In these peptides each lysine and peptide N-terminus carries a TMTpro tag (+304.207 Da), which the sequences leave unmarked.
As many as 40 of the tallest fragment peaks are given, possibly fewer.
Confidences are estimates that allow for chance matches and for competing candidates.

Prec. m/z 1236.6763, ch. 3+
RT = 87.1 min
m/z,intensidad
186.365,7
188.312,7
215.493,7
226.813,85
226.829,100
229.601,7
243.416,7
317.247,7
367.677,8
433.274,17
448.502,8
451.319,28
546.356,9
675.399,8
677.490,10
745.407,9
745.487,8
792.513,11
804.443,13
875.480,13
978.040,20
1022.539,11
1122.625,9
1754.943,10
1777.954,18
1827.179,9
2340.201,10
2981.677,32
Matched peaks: y1+ = 451.319; y3+ = 677.490; y4+ = 792.513; b1+ = 433.274; b2+ = 546.356; b3+ = 675.399; b4+ = 804.443; b5+ = 875.480; b6+ = 1022.539; b12++ = 978.040
Possible peptides:
1. QLEEAFVSAQKDPEFQAQFNDLLK 0.90
PTMs: only the fixed ones
Chemical formula: C150[13C]21H266N34[15N]6O50
Error: +1.1 ppm
Bond coverage: 10 of 23
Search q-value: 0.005
Measured neutral mass: 3707.007 Da
Order not shown by the fragments: V7-D12, P13-N20

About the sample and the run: Proteins were cut into peptides with trypsin. Note that the instrument was Orbitrap Fusion Lumos.